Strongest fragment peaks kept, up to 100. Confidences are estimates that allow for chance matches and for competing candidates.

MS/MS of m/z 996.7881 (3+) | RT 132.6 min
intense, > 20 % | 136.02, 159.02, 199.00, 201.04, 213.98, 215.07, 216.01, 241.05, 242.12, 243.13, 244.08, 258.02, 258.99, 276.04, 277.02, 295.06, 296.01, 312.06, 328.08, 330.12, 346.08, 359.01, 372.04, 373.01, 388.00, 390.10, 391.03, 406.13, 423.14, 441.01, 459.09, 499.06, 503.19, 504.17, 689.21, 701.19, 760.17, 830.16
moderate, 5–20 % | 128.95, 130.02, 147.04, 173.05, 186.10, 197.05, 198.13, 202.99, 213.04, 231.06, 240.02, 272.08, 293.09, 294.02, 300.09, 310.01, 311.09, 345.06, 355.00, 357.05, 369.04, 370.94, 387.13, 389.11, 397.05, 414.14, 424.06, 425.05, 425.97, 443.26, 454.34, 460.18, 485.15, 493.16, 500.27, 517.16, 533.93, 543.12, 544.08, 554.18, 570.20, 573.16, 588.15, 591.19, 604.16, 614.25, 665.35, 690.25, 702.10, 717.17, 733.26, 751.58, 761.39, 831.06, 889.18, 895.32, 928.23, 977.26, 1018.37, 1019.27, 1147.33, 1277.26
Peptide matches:
1. LEESLEYLQFM[Oxidation]QNAEEEEAWINEK: near certain
Modifications: oxidation on M11
Precursor error: +1.4 ppm
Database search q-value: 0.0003
Neutral mass: 2987.342 Da
Identified fragments:
- 128.95: y1-H2O
- 136.02: imm(Y)
- 147.04: y1
- 159.02: imm(W)
- 215.07: a2
- 243.13: b2
- 258.02: y2-H2O
- 258.99: y2-NH3
- 276.04: y2
- 345.06: y5++
- 372.04: b3
- 373.01: y3-NH3
- 390.10: y3
- 391.03: y3 isotope
- 459.09: b4
- 485.15: y4-H2O
- 503.19: y4
- 504.17: y4 isotope
- 554.18: b5-H2O
- 689.21: y5
- 690.25: y5 isotope
- 701.19: b6
- 702.10: b6 isotope
- 760.17: y6
- 889.18: y7
- 1018.37: y8
- 1147.33: y9

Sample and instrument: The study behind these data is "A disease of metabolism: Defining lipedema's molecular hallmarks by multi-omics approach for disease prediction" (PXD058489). Source organism: Homo sapiens. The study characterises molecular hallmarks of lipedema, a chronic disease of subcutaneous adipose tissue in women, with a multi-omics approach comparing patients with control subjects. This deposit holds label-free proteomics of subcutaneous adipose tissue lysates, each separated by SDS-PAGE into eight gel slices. Sample conditions: run type: fraction series; material: subcutaneous adipose tissue; fraction: gel slice 1. Digestion: trypsin. MS instrument: Orbitrap Fusion Lumos. Fragments were measured at unit resolution, so match them within 0.5 m/z.